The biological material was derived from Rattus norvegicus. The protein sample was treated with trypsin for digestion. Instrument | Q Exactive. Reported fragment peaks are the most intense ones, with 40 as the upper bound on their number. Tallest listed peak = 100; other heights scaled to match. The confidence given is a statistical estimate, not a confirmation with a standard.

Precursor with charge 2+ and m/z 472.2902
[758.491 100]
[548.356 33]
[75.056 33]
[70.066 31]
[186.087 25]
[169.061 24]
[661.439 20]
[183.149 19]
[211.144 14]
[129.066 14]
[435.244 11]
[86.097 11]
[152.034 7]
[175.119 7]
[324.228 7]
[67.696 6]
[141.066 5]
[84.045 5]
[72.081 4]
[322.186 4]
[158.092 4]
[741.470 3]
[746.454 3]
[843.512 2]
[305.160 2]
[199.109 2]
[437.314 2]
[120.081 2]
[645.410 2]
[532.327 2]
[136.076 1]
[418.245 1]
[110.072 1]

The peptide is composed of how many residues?
Peptide length = 8 residues.

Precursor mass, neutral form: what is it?
Mass (neutral) 942.566 Da, computed as (m/z − 1.00728) × 2.

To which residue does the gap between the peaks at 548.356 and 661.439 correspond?
That is a gap of 113.083, so it matches leucine or isoleucine (L/I) (residue mass 113.084).

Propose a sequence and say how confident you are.
#1 GQPLLLFR (confidence 99%)

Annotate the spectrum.
175.119: y1
322.186: y2
548.356: y4
661.439: y5
758.491: y6
186.087: b2
305.160: y2-NH3
418.245: y3-NH3
741.470: y6-NH3
169.061: b2-NH3
158.092: a2
183.149: internal PL-CO
211.144: internal PL
324.228: internal PLL
437.314: internal PLLL
70.066: imm P
84.045: imm Q-NH3
86.097: imm L/I
120.081: imm F

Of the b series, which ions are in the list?
b2.

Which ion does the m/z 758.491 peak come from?
The peak at m/z 758.491 is assigned to y6, which represents the last 6 residues (PLLLFR), charge 1+.

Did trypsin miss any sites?
Zero missed sites.